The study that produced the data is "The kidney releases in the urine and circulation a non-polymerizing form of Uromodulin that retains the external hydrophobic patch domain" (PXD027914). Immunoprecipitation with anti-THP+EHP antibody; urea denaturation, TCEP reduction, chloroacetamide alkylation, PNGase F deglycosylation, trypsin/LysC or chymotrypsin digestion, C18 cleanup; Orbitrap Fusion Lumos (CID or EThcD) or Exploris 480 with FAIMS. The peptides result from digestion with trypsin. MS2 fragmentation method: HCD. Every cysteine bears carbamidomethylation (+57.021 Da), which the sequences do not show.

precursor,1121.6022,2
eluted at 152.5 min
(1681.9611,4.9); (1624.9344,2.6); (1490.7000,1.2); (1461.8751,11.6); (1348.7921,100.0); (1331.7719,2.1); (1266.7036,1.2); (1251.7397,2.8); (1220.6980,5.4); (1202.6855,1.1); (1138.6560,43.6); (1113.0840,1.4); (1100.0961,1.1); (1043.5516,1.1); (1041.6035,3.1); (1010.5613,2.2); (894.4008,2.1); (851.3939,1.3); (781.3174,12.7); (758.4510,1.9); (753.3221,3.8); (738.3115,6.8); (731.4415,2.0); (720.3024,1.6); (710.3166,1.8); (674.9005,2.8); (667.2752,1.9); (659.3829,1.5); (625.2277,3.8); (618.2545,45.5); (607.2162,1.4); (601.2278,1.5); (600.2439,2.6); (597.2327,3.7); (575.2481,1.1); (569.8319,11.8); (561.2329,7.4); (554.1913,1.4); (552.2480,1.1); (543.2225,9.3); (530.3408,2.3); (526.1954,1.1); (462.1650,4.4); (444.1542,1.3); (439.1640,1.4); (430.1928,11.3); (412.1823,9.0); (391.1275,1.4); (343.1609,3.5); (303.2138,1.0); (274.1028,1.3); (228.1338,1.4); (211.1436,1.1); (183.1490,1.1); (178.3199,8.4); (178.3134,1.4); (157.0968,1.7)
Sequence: [Carbamyl]-IADSMGYIPLPPSVVEQVRK [fairly confident]
PTMs: carbamylation on the N-terminus | Molecular formula: C100H164N26O30S | Monoisotopic mass: 2241.1827 Da | Precursor mass error: +3.2 ppm | Backbone bonds with an ion: 15 of 19 | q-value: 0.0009 | Measured neutral mass: 2241.190 Da | Residues whose order the peaks leave open: P12-V14, Q17-V18, R19-K20
Peak labels: 157.10 (b1+), 183.15 (internal-IP-CO), 211.14 (internal-IP), 228.13 (b2+), 274.10 (internal-ADS), 303.21 (y2+), 343.16 (b3+), 391.13 (internal-DSMG), 412.18 (b4-H2O+), 430.19 (b4+), 439.16 (internal-SMGY), 530.34 (y4+), 543.22 (b5-H2O+), 561.23 (b5+), 569.83 (y10++), 600.24 (b6-H2O+), 618.25 (b6+), 659.38 (y5+), 674.90 (y12++), 731.44 (y13++), 753.32 (a7+), 758.45 (y6+), 781.32 (b7+), 894.40 (b8+), 1041.60 (y9+), 1043.55 (y19++), 1113.08 (precursor-NH3++), 1138.66 (y10+), 1251.74 (y11+), 1331.77 (y12-NH3+), 1348.79 (y12+), 1461.88 (y13+), 1624.93 (y14+), 1681.96 (y15+)